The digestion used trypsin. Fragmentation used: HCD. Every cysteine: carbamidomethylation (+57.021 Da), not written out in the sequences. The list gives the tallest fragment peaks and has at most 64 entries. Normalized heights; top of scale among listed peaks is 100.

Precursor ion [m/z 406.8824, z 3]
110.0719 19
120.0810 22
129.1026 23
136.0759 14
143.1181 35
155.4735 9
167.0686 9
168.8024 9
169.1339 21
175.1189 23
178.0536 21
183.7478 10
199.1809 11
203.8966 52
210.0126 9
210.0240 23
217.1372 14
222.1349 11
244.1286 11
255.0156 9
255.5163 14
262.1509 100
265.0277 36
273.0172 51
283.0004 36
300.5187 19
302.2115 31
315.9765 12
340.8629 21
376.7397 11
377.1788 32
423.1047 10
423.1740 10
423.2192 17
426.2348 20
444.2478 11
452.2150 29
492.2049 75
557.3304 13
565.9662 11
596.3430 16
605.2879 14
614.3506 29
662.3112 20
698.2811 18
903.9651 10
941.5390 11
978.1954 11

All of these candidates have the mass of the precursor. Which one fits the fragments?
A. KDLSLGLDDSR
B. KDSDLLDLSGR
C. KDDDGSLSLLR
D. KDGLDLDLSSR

A. Series b and y, matched ions: 10 for A, 2 for B, 2 for C and 3 for D.

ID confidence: secure
Peak assignments: y1 = 175.1189, b2 = 244.1286, y2 = 262.1509, y3 = 377.1788, b4-H2O = 426.2348, b4 = 444.2478, y4 = 492.2049, b5 = 557.3304, b6-H2O = 596.3430, y5 = 605.2879, b6 = 614.3506, y6 = 662.3112